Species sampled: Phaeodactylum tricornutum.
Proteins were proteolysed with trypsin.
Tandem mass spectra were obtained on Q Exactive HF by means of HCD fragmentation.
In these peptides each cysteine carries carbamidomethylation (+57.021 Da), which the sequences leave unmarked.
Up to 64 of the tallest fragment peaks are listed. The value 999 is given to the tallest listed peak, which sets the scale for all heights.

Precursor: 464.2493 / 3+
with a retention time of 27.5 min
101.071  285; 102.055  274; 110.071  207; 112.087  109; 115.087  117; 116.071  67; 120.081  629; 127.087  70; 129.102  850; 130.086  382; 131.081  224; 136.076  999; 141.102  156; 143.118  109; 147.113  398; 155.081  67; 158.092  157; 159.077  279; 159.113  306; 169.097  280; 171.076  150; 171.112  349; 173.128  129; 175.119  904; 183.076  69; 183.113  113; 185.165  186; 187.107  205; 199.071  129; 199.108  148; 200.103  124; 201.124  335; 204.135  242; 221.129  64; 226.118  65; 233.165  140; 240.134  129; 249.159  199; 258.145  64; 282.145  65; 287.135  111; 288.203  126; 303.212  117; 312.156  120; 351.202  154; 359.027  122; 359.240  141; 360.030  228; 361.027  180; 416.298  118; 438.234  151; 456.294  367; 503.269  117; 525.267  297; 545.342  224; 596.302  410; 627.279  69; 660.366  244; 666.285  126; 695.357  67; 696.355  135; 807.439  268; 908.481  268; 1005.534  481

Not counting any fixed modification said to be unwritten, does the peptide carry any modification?
No modifications to list.

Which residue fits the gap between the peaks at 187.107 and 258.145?
They sit 71.038 apart, and that matches alanine (A) (residue mass 71.037).

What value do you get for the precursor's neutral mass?
Take the m/z, subtract 1.00728, multiply what remains by 3, and you get 1389.726 Da.

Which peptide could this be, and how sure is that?
VSAQPTFDEIKR (99%)

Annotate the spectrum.
175.119 → y1
303.212 → y2
416.298 → y3
545.342 → y4
660.366 → y5
807.439 → y6
908.481 → y7
1005.534 → y8
503.269 → y8++
187.107 → b2
258.145 → b3
158.092 → y1-NH3
169.097 → b2-H2O
240.134 → b3-H2O
159.113 → a2
287.135 → internal SAQ
101.071 → imm. Q
102.055 → imm. E
112.087 → imm. R-NH3
120.081 → imm. F

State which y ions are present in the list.
y1, y2, y3, y4, y5, y6, y7 and y8.

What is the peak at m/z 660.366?
At m/z 660.366: y5, corresponding to the last 5 residues (DEIKR), charge 1+.

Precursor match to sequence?
The m/z calculates to 464.2490, so the error is +0.6 ppm.